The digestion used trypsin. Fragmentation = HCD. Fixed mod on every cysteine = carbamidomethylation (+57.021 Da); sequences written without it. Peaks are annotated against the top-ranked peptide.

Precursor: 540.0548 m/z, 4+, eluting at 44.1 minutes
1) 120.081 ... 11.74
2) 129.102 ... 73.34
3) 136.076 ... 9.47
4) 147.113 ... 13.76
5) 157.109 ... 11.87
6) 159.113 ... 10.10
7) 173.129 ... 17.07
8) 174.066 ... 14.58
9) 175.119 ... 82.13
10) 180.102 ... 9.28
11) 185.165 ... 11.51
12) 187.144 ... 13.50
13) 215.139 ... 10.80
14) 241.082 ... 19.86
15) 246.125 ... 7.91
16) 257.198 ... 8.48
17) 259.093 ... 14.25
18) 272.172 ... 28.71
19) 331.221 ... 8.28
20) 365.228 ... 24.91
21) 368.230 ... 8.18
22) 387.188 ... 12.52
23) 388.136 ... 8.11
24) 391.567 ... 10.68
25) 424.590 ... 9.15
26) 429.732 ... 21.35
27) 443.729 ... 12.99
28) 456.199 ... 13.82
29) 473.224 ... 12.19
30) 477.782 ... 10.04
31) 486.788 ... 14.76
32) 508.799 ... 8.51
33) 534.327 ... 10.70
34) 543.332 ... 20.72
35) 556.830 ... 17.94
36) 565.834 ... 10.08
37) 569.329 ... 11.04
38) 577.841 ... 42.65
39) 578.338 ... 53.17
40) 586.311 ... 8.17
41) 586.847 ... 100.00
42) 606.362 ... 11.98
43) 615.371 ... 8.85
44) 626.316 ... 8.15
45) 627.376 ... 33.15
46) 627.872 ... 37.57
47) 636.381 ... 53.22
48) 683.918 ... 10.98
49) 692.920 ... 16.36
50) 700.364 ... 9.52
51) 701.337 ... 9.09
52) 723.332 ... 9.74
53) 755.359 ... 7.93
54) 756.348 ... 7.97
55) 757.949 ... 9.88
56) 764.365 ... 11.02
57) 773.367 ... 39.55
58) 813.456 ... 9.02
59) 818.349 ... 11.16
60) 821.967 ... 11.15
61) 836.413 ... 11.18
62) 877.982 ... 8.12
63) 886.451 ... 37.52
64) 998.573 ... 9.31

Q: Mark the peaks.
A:
129.102 → b2^2
157.109 → y1-18
175.119 → y1
241.082 → int. EE-18
257.198 → b2
259.093 → int. EE
331.221 → y2
365.228 → y5^2
368.230 → b3-18
387.188 → b6^2
388.136 → int. EEE
391.567 → y9^3
424.590 → y10^3
443.729 → b7^2
477.782 → y7-18^2
486.788 → y7^2
534.327 → y8-18^2
543.332 → y8^2
577.841 → y9-18^2
578.338 → y9-17^2
586.847 → y9^2
626.316 → b5-18
627.376 → y10-18^2
627.872 → y10-17^2
636.381 → y10^2
683.918 → y11-18^2
692.920 → y11^2
755.359 → b6-18
756.348 → b6-17
773.367 → b6
813.456 → y13-17^2
821.967 → y13^2
877.982 → y14-17^2
886.451 → b7

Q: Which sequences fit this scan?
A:
1. KKEEEELVSLKDRIERR | 99%